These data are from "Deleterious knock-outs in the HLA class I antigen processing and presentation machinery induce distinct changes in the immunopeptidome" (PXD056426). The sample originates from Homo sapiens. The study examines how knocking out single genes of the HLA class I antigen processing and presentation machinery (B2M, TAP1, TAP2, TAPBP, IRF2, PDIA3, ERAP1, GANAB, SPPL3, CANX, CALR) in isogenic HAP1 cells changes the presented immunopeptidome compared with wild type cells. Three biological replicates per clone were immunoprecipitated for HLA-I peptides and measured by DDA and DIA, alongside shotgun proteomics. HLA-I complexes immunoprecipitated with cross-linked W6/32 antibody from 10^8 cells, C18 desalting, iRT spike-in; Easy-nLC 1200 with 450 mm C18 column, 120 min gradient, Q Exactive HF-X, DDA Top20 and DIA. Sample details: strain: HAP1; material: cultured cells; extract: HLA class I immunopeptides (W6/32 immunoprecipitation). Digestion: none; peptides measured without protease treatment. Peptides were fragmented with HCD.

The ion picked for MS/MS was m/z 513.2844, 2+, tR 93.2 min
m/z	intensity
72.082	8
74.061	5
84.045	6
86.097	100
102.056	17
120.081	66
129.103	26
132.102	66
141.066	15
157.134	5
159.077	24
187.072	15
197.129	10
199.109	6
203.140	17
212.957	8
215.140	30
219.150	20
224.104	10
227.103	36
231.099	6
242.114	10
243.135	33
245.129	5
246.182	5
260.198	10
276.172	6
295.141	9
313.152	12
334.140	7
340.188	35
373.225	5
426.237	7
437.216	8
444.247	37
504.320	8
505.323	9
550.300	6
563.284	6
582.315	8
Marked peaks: E-H2O immonium = 84.045, L/I immonium = 86.097, E immonium = 102.056, y1 = 132.102, internal SA-H2O = 141.066, internal SA = 159.077, internal EP-CO = 199.109, y2 = 203.140, a2 = 215.140, internal PGS-H2O = 224.104, internal EP = 227.103, internal PGS = 242.114, b2 = 243.135, internal PGSA = 313.152, b3 = 340.188, y5-H2O = 426.237, y5 = 444.247, b5 = 582.315
Candidates:
- LEPELPGSAL (0.99)
Modified residues: none
Elemental formula: C46H76N10O16
Calculated mass: 1024.5441 Da
Matched intensity: 65%
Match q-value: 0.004
Protein match: ADP-dependent glucokinase (ADPGK, Q9BRR6)
Measured neutral mass: 1024.554 Da